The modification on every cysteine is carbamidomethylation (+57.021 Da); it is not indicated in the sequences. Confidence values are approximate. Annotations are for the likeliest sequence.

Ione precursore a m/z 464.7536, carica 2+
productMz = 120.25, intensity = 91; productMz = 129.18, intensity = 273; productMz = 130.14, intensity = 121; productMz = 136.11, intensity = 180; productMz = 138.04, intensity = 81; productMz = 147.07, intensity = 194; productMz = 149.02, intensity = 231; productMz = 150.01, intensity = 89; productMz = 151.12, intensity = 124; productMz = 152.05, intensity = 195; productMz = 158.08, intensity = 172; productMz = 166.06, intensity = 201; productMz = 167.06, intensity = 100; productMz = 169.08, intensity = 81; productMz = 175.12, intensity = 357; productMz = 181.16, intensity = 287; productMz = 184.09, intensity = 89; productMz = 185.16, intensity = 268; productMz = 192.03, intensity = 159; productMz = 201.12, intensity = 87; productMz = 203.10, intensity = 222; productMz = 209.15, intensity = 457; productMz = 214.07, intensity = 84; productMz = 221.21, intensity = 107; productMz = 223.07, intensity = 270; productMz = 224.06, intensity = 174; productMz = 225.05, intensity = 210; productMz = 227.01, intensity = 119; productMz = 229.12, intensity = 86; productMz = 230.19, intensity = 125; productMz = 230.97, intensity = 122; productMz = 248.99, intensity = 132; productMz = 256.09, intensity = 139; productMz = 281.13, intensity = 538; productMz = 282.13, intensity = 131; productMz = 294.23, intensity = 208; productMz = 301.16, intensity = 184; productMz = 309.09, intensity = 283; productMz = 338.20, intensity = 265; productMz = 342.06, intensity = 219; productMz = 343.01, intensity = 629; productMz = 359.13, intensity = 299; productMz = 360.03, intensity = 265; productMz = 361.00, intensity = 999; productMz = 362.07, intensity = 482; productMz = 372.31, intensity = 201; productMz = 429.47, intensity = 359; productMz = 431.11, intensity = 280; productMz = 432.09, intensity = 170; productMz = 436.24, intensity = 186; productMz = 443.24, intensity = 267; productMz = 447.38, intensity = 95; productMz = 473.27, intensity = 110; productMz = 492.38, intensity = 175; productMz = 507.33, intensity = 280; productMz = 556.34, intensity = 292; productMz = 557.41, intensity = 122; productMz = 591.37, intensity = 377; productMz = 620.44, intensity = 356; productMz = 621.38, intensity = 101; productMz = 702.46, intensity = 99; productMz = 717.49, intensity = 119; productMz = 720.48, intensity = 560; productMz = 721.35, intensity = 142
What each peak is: 120.25 imm. F, 175.12 y1+, 181.16 a2+, 209.15 b2+, 338.20 b3+, 361.00 y6++, 429.47 y7++, 492.38 y4+, 591.37 y5+, 702.46 y6-H2O+, 720.48 y6+, 721.35 y6+ 13C
Best hit: AHEVLGFR
How sure: 99%
Next best: none close
Modifications: none; Formula: C42H65N13O11; Monoisotopic mass: 927.4926 Da; Precursor mass error: -0.0 ppm; Matched intensity: 29%; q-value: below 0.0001; Neutral mass: 927.493 Da; Residues whose order the peaks leave open: L5-F7

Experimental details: Species sampled: Mycolicibacterium smegmatis. Conditions of this sample: material: whole cells; medium: Middlebrook 7H9; time: mid-exponential phase (OD600 0.8); genotype: wild type. The enzyme used for digestion was trypsin. The peptides were measured on Orbitrap Fusion. Expect fragment mass errors of up to 0.5 m/z.